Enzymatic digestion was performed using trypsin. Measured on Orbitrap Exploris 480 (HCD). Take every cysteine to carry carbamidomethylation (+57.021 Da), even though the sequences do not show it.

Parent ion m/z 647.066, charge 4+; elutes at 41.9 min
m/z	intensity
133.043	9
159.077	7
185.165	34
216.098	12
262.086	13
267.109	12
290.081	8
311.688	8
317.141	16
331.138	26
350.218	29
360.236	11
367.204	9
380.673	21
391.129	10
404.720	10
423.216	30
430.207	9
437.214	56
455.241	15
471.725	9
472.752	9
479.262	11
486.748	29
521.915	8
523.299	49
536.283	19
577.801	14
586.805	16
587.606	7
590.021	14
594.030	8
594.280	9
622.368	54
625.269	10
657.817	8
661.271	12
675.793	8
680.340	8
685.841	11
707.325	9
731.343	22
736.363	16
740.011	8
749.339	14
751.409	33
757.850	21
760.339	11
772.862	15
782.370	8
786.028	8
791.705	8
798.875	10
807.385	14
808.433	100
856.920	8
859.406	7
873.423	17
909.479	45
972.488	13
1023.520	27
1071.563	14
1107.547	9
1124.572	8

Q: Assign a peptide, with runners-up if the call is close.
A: VLHEAEGHVVTCETNTGEVYRGK
Est. probability: 0.99
Lower-ranked matches: none close

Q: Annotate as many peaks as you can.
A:
- 133.04: immonium C(cam)
- 159.08: int(TG)
- 185.17: a2
- 216.10: int(TN)
- 262.09: int(TC)
- 267.11: int(HE)
- 290.08: int(CE)
- 311.69: y5^2+
- 350.22: b3
- 360.24: y3
- 367.20: y6-H2O^2+
- 391.13: int(TCE)
- 404.72: y7^2+
- 437.21: b8^2+
- 455.24: y8^2+
- 479.26: b4
- 486.75: b9^2+
- 523.30: y4
- 536.28: b10^2+
- 577.80: b11-H2O^2+
- 586.81: b11^2+
- 594.03: y21^4+
- 594.28: y21^4+ isotope
- 622.37: y5
- 657.82: b12-H2O^2+
- 707.33: y12^2+
- 731.34: b13^2+
- 736.36: b7
- 749.34: y13-NH3^2+
- 751.41: y6
- 757.85: y13^2+
- 772.86: b14-H2O^2+
- 791.71: y21^3+
- 798.88: y14-NH3^2+
- 807.39: y14^2+
- 808.43: y7
- 856.92: y15^2+
- 873.42: b8
- 909.48: y8
- 972.49: b9
- 1023.52: y9
- 1071.56: b10
- 1107.55: y10-NH3
- 1124.57: y10